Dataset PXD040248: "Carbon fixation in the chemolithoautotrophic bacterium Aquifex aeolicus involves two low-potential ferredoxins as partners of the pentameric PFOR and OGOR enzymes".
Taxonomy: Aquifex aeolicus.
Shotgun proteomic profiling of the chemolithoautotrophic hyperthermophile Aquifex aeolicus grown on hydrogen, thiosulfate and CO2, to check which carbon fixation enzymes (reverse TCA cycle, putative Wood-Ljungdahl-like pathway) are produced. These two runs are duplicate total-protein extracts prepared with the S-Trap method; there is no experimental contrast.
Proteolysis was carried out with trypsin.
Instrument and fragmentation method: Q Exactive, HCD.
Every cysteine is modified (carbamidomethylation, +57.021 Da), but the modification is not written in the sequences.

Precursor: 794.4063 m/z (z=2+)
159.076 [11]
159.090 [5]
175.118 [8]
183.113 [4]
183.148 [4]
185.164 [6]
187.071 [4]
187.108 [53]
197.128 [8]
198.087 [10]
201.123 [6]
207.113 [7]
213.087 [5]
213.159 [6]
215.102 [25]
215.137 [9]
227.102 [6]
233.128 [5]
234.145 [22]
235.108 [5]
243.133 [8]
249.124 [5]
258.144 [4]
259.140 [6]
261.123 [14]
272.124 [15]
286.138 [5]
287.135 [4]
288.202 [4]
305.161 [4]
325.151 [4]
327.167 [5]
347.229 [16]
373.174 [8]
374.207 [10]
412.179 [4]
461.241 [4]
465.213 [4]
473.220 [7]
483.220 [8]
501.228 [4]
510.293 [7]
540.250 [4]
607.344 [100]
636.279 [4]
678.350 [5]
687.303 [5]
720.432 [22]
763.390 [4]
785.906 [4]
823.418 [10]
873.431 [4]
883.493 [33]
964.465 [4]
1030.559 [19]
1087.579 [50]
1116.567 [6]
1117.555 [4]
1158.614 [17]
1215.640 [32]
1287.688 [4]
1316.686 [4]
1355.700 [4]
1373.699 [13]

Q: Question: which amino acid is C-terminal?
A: The residue is lysine (K).

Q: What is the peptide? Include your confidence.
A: DVGTGAGFYLPYLSK
How sure: 0.99

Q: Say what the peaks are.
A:
ion	m/z
y5	607.34
a2	187.11
y9	1087.58
y7	883.49
y11	1215.64
b2	215.10
y6	720.43
y2	234.15
y8	1030.56
y10	1158.61
y3	347.23
b3	272.12
int(PY)	261.12
y13	1373.70
int(GT)	159.08
int(YLP)	374.21
b6-H2O	483.22
b4	373.17
y4	510.29
int(LS)	201.12
int(PY-CO)	233.13
y13-H2O²⁺	678.35
b8-H2O	687.30
int(GTGA)	287.14
y12	1316.69
int(LS-H2O)	183.11
int(PYLS)	461.24
y13-H2O	1355.70
int(VGT)	258.14
b5-H2O	412.18
b6	501.23